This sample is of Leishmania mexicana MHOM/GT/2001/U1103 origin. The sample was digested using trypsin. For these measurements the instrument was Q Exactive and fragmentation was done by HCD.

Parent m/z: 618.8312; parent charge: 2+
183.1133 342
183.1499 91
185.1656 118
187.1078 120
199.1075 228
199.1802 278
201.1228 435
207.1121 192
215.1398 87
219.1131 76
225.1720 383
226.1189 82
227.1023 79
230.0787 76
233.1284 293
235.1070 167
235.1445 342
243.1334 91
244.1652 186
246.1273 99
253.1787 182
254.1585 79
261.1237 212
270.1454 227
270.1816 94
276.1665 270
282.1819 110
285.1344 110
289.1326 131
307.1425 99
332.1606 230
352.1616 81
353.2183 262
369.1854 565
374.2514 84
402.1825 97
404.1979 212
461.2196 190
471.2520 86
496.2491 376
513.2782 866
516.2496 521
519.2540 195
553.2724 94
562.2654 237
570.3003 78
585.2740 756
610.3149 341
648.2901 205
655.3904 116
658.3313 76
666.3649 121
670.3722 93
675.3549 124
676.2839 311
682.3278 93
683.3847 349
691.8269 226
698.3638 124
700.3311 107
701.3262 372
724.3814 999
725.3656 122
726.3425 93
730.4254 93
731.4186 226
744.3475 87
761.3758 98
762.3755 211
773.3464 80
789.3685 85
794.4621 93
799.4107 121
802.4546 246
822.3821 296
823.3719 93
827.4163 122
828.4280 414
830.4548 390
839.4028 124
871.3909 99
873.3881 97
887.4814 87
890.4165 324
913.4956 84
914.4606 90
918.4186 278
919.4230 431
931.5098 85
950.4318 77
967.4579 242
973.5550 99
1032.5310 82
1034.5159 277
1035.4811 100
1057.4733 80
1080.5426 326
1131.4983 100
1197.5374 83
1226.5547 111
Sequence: RLQDGLFTMR (confidence 0.99)
Molecular formula: C53H89N17O15S
Calculated monoisotopic mass: 1235.6445 Da
Bond coverage: 8 of 9
Protein: Signal recognition particle 54 kDa protein (LMXM_24_0730, E9AWR3)
Taxon: Leishmania mexicana
What each peak is:
  724.3814 y6
  839.4028 y7
  967.4579 y8
  1080.5426 y9
  513.2782 b4
  570.3003 b5
  683.3847 b6
  830.4548 b7
  931.5098 b8
  289.1326 y2-NH3
  822.3821 y7-NH3
  950.4318 y8-NH3
  496.2491 b4-NH3
  553.2724 b5-NH3
  666.3649 b6-NH3
  913.4956 b8-H2O
  914.4606 b8-NH3
  655.3904 a6
  802.4546 a7
  610.3149 parent-NH3²⁺